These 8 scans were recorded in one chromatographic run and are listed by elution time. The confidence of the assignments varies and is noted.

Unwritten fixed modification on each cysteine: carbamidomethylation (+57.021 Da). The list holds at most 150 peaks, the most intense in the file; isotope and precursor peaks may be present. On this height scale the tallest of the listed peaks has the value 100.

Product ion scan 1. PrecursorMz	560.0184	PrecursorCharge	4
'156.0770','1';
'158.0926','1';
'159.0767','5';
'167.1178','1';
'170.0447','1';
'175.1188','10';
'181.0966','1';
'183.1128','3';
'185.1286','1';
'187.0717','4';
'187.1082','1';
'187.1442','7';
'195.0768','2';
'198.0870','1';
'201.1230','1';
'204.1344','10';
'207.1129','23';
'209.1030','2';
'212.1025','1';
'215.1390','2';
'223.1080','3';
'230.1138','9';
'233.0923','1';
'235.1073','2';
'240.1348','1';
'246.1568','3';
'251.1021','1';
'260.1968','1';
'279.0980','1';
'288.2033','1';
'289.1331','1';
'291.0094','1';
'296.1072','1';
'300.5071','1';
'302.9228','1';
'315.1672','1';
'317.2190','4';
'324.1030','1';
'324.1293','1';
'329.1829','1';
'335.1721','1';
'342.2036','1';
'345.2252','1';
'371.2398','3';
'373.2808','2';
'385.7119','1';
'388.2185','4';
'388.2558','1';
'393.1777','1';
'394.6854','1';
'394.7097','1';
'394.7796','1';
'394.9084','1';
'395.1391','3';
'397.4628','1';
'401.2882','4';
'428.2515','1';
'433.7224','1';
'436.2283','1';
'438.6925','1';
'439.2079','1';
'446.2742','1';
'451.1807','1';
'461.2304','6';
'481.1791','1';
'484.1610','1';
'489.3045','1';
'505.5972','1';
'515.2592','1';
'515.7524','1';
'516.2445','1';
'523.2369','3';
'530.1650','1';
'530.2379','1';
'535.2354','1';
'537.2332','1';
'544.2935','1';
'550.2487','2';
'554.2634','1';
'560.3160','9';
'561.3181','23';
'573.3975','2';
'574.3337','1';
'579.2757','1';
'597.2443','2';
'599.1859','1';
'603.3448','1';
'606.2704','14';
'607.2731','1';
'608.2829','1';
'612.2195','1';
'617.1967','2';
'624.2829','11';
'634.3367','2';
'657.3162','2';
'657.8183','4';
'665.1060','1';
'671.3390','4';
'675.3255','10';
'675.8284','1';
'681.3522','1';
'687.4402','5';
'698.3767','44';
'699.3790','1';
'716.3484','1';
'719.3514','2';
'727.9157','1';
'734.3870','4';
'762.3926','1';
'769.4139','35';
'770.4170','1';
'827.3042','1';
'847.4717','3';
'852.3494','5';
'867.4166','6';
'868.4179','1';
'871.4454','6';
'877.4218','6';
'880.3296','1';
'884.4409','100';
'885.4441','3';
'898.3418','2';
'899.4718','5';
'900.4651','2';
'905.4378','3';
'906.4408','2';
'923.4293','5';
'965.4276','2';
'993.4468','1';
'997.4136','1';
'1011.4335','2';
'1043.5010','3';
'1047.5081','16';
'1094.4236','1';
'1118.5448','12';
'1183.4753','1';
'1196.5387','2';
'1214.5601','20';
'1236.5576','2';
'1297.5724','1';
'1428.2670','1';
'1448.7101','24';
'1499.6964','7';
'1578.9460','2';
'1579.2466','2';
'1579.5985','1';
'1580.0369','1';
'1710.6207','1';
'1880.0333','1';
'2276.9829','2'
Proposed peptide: KCYATIGEVGNGDHMNTALGK picked at isotope +1
Confidence: 99%
Modifications: only the fixed ones; Calculated mass: 2235.0412 Da; Cleavages seen: 15 of 20; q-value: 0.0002
Fragment ions: 1214.5601: y12; 606.2704: b5-H2O; 624.2829: b5; 204.1344: y2; 1499.6964: y15; 871.4454: y8; 923.4293: b8; 657.8183: y13^2 isotope; 317.2190: y3; 734.3870: y7; 523.2369: b4; 1043.5010: y10; 1196.5387: y12-H2O; 719.3514: b6-H2O; 657.3162: y13^2; 289.1331: b2; 436.2283: y8^2; 579.2757: y11^2; 388.2558: y4; 603.3448: y6; 489.3045: y5; 187.1082: y2-NH3; 607.2731: b5-H2O isotope

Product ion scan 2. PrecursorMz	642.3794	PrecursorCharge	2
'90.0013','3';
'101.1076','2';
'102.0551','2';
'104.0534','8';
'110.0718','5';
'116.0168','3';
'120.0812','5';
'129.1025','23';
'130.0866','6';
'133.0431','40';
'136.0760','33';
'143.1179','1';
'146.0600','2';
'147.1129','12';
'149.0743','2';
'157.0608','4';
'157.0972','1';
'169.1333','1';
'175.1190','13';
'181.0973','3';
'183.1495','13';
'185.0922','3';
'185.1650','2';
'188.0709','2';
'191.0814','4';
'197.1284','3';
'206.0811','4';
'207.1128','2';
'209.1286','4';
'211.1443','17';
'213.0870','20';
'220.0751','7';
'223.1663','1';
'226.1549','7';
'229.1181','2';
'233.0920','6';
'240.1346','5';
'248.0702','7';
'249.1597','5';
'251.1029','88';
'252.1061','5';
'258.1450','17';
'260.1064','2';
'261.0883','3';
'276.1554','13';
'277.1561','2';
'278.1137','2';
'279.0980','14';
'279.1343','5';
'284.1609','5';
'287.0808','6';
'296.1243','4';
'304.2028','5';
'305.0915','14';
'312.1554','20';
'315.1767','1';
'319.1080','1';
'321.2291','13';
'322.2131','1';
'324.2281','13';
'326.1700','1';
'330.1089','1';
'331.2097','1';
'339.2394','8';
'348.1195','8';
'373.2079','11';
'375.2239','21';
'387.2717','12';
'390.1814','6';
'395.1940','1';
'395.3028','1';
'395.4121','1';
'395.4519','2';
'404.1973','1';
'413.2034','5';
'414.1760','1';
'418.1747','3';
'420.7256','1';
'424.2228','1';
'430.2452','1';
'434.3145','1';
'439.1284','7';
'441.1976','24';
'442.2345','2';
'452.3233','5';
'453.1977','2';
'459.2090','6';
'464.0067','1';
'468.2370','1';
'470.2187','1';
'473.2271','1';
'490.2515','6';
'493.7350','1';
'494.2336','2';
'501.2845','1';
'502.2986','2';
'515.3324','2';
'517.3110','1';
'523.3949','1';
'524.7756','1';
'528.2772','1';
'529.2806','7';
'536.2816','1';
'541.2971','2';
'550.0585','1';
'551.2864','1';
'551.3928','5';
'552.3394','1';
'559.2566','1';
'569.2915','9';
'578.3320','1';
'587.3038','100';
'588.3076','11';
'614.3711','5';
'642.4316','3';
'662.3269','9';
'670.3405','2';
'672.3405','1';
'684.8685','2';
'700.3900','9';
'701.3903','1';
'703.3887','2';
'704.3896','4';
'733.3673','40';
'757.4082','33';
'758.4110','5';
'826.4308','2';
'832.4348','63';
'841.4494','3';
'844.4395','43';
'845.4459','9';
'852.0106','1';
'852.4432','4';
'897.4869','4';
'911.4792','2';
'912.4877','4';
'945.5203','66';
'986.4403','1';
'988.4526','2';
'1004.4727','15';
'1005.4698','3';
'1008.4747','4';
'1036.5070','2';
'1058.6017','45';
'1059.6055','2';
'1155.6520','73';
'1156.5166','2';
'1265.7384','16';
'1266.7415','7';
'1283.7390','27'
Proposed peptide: KPLLVACDLVR
Confidence: 99%
Modifications: only the fixed ones; Calculated mass: 1282.7431 Da; Cleavages seen: 9 of 10; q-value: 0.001
Fragment ions: 1155.6520: y10; 945.5203: y8; 832.4348: y7; 1058.6017: y9; 133.0431: immonium C(cam); 733.3673: y6; 175.1190: y1; 321.2291: b3-H2O; 324.2281: internal PLL; 387.2717: y3; 662.3269: y5; 339.2394: b3; 226.1549: b2; 551.3928: b5; 452.3233: b4; 897.4869: b8; 209.1286: b2-NH3; 502.2986: y4; 1059.6055: y9 isotope; 101.1076: a1; 322.2131: b3-NH3; 578.3320: y10^2; 434.3145: b4-H2O; 523.3949: a5

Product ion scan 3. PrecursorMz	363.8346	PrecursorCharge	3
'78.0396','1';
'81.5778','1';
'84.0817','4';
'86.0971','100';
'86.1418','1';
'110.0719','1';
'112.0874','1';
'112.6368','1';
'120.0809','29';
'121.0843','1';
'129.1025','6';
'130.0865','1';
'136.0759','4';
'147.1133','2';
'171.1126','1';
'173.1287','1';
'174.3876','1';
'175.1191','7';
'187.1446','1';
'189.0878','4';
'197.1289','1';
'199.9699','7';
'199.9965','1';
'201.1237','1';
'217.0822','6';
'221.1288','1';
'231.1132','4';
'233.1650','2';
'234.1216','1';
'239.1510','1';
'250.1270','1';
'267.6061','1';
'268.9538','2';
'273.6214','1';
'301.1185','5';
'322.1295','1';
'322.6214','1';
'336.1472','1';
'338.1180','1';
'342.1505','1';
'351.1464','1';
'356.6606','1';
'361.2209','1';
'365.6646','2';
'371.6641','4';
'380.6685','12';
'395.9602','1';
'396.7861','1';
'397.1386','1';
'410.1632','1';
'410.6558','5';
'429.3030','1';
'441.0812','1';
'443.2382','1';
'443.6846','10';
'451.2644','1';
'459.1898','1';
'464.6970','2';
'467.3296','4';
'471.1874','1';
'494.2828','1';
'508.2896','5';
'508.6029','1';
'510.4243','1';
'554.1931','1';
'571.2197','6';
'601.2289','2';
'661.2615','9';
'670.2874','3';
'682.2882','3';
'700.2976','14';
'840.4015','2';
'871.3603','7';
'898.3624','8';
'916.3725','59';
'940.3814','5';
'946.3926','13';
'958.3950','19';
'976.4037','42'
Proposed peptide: ISEVDFSVR plus a calcium ion in place of two protons (+37.947 Da), site not determined
Confidence: 90%
Fragment ions: 86.0971: immonium L/I; 976.4037: y8; 120.0809: immonium F; 958.3950: y8-H2O; 380.6685: y6^2; 661.2615: y5; 871.3603: y7-H2O; 175.1191: y1; 217.0822: internal SE; 508.2896: y4; 189.0878: internal SE-CO; 371.6641: y6-H2O^2; 322.1295: y5-H2O^2; 361.2209: y3; 112.0874: immonium R-NH3; 322.6214: y5-NH3^2; 173.1287: a2; 201.1237: b2; 121.0843: immonium F isotope

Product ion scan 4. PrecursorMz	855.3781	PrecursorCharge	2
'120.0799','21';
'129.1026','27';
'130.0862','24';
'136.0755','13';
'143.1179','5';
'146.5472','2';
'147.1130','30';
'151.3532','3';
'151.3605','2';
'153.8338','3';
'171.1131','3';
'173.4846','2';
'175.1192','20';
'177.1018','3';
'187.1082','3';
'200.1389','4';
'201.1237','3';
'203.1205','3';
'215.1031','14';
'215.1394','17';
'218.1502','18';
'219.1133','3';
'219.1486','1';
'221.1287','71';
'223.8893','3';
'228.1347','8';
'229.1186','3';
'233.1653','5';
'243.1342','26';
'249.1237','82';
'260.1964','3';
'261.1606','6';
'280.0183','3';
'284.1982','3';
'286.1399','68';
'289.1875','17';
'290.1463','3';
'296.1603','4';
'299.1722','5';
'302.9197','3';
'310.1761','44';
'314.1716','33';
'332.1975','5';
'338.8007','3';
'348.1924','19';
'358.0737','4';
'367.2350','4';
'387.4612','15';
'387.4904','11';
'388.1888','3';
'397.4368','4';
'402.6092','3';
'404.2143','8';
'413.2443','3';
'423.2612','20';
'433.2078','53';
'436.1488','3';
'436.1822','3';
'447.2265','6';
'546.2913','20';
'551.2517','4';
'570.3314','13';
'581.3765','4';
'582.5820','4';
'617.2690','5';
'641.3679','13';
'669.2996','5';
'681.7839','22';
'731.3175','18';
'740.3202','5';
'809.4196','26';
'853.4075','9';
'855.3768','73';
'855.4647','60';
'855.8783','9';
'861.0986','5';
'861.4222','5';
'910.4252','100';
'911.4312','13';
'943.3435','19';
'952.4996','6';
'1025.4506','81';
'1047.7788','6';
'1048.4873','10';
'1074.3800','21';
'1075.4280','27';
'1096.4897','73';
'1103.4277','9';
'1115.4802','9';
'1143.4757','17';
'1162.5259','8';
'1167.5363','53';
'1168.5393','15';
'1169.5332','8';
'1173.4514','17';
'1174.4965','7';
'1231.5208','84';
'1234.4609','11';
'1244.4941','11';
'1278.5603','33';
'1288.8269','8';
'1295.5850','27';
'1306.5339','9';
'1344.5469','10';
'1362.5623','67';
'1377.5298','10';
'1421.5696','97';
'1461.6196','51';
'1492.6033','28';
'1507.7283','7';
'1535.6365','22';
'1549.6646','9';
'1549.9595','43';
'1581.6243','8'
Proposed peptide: TFVMGVNENEYDAAK + a sodium ion in place of a proton (+21.982 Da) (site open)
Confidence: 90%
Fragment ions: 1421.5696: b12; 1231.5208: y11; 249.1237: b2; 855.3768: p^2; 221.1287: a2; 1362.5623: y12; 1461.6196: y13; 147.1130: y1; 1492.6033: b13; 129.1026: y1-H2O; 1075.4280: y9; 130.0862: y1-NH3; 681.7839: y12^2; 120.0799: immonium F; 348.1924: b3; 218.1502: y2; 731.3175: y13^2; 1143.4757: b10; 289.1875: y3; 136.0755: immonium Y; 1344.5469: y12-H2O; 855.8783: p^2 isotope; 1306.5339: b11; 1115.4802: a10; 404.2143: y4; 1174.4965: y10; 200.1389: y2-H2O; 201.1237: y2-NH3

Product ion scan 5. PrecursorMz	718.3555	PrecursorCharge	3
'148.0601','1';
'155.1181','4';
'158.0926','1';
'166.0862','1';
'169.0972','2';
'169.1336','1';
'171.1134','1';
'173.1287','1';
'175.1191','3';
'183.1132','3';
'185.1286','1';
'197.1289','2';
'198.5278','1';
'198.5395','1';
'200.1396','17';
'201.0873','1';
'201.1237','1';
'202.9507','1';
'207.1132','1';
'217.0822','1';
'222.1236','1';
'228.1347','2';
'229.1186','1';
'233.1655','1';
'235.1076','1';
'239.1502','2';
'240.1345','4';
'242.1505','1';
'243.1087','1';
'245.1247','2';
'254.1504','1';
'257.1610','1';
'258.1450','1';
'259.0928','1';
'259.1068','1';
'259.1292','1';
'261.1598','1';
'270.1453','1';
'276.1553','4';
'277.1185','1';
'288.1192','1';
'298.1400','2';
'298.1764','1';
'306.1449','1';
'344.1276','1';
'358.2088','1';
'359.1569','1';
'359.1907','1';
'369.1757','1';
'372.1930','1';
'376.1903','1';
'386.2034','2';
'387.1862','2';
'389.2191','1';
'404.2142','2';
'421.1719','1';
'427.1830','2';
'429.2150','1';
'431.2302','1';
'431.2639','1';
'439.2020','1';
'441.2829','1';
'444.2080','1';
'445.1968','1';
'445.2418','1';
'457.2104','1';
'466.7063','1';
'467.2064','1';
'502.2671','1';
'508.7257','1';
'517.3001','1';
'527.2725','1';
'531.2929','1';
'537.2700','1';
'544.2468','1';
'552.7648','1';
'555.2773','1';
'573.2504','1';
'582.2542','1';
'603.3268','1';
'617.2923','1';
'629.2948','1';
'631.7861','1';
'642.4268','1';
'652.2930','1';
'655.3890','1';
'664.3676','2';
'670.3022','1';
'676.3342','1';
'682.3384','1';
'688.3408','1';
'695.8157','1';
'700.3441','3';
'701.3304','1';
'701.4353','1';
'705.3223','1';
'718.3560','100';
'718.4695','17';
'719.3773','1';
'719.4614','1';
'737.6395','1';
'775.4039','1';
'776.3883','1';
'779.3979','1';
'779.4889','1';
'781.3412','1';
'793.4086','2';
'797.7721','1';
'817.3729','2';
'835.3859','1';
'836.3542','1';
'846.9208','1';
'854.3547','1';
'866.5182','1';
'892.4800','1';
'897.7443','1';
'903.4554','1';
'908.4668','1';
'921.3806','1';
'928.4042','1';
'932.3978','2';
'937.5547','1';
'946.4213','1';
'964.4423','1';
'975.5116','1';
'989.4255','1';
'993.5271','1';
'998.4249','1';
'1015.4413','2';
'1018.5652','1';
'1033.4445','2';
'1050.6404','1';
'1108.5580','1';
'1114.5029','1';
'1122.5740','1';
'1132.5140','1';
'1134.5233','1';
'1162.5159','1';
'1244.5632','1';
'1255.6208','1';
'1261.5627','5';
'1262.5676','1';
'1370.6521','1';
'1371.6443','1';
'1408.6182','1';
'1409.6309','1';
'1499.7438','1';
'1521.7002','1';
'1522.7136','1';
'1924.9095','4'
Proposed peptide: NIPAEEKDFDTVEFIQKE picked at isotope +1
Confidence: 98%
Modifications: none; Calculated mass: 2151.0372 Da; Cleavages seen: 12 of 17; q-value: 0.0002
Fragment ions: 200.1396: a2; 1924.9095: y16; 276.1553: y2; 793.4086: y6; 387.1862: y3-NH3; 664.3676: y5; 228.1347: b2; 298.1400: internal PAE; 386.2034: y3-H2O; 427.1830: internal PAEE; 404.2142: y3; 993.5271: y8; 555.2773: internal PAEEK; 1108.5580: y9; 1255.6208: y10; 517.3001: y4; 1370.6521: y11; 1371.6443: y11 isotope; 258.1450: y2-H2O; 259.1292: y2-NH3; 892.4800: y7; 670.3022: internal PAEEKD; 389.2191: internal FIQ; 975.5116: y8-H2O; 148.0601: y1; 376.1903: internal VEF; 776.3883: y6-NH3; 775.4039: y6-H2O; 445.1968: internal DTVE

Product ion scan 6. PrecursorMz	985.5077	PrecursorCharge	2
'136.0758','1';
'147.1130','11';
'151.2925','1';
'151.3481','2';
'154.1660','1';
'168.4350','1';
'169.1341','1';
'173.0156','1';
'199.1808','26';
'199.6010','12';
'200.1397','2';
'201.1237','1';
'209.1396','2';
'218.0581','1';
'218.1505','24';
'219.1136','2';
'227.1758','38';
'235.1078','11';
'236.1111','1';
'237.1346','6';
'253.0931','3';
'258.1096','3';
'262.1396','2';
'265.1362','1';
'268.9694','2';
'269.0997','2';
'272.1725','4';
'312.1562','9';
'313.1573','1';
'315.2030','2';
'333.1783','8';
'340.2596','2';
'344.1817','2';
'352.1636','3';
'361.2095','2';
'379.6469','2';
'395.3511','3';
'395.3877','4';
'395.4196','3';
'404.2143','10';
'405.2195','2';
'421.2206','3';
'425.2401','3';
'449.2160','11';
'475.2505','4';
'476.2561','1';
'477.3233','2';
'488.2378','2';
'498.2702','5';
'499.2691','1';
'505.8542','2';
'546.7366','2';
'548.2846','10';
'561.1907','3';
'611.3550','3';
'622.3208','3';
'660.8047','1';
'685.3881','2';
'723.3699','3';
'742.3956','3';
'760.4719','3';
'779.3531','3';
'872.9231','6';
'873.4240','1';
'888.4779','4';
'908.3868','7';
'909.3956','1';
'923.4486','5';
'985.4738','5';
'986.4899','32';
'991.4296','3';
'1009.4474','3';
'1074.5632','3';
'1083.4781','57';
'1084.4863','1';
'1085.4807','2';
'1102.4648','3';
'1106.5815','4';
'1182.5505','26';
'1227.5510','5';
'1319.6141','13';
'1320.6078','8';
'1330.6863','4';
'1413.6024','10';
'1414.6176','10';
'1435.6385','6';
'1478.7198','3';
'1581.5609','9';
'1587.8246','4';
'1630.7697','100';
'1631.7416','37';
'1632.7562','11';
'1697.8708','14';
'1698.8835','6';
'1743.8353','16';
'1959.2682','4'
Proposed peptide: IILPVDHVCAETFAADAK
Confidence: 99%
Modifications: only the fixed ones; Calculated mass: 1968.9979 Da; Cleavages seen: 13 of 17; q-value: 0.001
Fragment ions: 1630.7697: y15; 1083.4781: y10; 227.1758: b2; 1182.5505: y11; 199.1808: a2; 218.1505: y2; 1743.8353: y16; 1319.6141: y12; 147.1130: y1; 449.2160: internal PVDH; 404.2143: y4; 548.2846: internal PVDHV; 312.1562: internal PVD; 333.1783: y3; 1320.6078: y12 isotope; 237.1346: internal HV; 923.4486: y9; 1330.6863: b12-H2O; 475.2505: y5; 352.1636: internal VDH; 622.3208: y6; 723.3699: y7; 258.1096: internal AAD; 425.2401: internal LPVD; 253.0931: internal DH; 340.2596: b3; 200.1397: y2-H2O; 405.2195: y4 isotope; 209.1396: internal HV-CO; 219.1136: internal FA; 201.1237: y2-NH3; 476.2561: y5 isotope; 313.1573: internal PVD isotope; 1084.4863: y10 isotope

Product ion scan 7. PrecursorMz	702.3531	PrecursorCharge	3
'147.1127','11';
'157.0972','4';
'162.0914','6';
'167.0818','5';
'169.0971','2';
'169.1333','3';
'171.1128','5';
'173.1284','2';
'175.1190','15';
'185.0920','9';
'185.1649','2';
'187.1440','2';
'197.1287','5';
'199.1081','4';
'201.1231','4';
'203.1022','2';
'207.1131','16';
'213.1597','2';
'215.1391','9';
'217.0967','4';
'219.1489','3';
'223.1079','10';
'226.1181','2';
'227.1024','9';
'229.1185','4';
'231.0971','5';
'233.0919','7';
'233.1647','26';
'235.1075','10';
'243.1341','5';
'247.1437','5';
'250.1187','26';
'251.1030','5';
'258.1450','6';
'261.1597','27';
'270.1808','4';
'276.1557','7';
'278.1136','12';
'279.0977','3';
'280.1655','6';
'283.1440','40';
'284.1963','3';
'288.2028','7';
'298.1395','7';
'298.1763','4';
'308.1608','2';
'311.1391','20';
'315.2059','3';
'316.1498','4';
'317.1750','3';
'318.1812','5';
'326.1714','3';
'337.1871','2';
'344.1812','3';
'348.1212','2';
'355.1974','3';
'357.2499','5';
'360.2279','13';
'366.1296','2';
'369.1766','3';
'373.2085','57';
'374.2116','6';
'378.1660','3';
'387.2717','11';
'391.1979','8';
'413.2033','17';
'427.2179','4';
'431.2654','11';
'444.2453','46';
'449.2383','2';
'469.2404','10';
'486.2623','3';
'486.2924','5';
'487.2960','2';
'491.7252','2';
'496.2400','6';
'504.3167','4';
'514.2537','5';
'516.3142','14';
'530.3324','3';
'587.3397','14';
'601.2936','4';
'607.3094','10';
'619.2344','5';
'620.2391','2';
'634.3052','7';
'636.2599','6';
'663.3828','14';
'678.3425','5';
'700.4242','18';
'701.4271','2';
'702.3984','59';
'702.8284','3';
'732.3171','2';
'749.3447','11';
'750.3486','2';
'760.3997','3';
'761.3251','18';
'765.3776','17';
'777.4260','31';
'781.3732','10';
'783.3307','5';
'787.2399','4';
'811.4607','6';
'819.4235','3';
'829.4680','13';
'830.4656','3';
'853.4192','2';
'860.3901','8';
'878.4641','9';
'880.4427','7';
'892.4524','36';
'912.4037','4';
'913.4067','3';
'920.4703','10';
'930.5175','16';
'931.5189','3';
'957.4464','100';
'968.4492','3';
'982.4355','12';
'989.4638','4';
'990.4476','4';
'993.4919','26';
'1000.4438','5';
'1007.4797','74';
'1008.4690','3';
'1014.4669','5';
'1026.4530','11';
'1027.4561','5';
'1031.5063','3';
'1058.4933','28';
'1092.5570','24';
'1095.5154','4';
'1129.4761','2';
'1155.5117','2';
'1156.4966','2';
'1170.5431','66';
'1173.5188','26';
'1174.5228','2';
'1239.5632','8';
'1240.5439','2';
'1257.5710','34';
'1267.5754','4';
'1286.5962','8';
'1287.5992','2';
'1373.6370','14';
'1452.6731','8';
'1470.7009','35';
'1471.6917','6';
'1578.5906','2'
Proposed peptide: NYIKDDYNFTEITLPEK picked at isotope +2
Confidence: 99%
Modifications: none; Calculated mass: 2102.0208 Da; Cleavages seen: 13 of 16; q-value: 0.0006
Fragment ions: 373.2085: y3; 1173.5188: b9; 250.1187: a2; 700.4242: y6; 930.5175: y8; 587.3397: y5; 829.4680: y7; 278.1136: b2; 1026.4530: b8; 749.3447: b6; 147.1127: y1; 391.1979: b3; 276.1557: y2; 258.1450: y2-H2O; 811.4607: y7-H2O; 374.2116: y3 isotope; 486.2924: y4; 1027.4561: b8 isotope; 912.4037: b7; 931.5189: y8 isotope; 830.4656: y7 isotope; 355.1974: y3-H2O; 913.4067: b7 isotope; 487.2960: y4 isotope; 1155.5117: b9-H2O; 1174.5228: b9 isotope; 732.3171: b6-NH3; 701.4271: y6 isotope; 750.3486: b6 isotope; 1156.4966: b9-NH3

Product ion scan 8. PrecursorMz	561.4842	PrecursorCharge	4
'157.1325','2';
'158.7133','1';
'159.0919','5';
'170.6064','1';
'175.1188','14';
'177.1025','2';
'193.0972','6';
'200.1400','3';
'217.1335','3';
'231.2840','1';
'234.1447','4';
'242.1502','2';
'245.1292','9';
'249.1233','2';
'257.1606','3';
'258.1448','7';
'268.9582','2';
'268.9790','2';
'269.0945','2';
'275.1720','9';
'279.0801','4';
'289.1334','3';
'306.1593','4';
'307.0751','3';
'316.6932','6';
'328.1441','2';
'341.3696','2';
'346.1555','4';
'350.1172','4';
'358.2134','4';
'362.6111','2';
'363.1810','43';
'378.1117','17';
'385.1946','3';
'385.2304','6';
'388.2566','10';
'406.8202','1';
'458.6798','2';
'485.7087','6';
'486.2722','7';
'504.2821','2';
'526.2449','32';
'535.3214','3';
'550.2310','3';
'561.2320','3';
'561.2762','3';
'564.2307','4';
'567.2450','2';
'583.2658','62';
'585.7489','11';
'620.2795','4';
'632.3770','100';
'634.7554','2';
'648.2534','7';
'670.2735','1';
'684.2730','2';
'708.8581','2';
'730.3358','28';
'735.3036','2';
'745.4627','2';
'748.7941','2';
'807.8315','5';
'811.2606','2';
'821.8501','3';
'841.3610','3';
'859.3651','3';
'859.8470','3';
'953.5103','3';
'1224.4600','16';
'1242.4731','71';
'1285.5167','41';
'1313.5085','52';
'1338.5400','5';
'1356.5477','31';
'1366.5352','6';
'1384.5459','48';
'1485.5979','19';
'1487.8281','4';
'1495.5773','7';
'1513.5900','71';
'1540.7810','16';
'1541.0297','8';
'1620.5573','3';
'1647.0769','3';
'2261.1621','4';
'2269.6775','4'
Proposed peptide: GPAWSNSLFEDAAEFGYGMR + a calcium ion in place of two protons (+37.947 Da) (site open)
Confidence: 40%
Not ruled out: none of these [60%]
Fragment ions: 1513.5900: b14; 1242.4731: b11; 583.2658: y5; 1313.5085: b12; 1384.5459: b13; 363.1810: y3; 1285.5167: a12; 526.2449: y4; 1356.5477: a13; 730.3358: y6; 1485.5979: a14; 1224.4600: b11-H2O; 175.1188: y1; 1495.5773: b14-H2O; 1366.5352: b13-H2O; 159.0919: immonium W; 346.1555: y3-NH3; 306.1593: y2; 550.2310: y10-NH3^2; 841.3610: y7-H2O; 289.1334: y2-NH3

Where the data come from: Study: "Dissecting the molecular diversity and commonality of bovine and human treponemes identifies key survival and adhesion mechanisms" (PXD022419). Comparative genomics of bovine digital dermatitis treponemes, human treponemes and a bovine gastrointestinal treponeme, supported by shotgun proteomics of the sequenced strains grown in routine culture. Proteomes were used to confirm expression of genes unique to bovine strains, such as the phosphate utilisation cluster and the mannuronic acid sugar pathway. The sample: organism: Treponema phagedenis; material: cell pellet. Proteolysis was carried out with trypsin. For these measurements the instrument was Q Exactive.